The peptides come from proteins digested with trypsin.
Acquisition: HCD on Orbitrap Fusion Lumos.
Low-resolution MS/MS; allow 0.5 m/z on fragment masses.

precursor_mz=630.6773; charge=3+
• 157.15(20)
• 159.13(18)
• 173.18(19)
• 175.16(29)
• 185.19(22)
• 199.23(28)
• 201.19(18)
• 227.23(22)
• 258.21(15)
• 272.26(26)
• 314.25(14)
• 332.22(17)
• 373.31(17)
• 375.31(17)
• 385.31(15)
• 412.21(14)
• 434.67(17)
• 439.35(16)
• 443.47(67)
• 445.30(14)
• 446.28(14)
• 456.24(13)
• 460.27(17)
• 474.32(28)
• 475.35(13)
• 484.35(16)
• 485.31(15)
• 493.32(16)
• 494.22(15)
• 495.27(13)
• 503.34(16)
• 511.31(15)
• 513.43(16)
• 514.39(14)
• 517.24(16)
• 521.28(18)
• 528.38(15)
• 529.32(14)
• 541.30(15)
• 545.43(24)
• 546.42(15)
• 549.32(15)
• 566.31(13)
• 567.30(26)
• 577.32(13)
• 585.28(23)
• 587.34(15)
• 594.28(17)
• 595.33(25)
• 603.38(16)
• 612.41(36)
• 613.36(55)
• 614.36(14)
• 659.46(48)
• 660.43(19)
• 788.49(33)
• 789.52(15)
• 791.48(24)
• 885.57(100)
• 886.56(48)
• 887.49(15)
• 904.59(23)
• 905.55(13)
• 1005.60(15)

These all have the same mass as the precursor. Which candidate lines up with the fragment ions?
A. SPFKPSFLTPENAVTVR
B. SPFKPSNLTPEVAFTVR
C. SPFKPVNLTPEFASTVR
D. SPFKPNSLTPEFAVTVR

SPFKPSFLTPENAVTVR, option A.

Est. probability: 0.99
Peak assignments:
157.15,a_2 or y_1-H2O
175.16,y_1
185.19,b_2
314.25,b_3-H2O
332.22,b_3
375.31,y_3
443.47,y_8 2+
460.27,b_4
474.32,y_4
503.34,b_9 2+
528.38,y_5-NH3
545.43,y_5
659.46,y_6
660.43,y_6 13C
788.49,y_7
789.52,y_7 13C
791.48,b_7
885.57,y_8
886.56,y_8 13C
904.59,b_8
905.55,b_8 13C
1005.60,b_9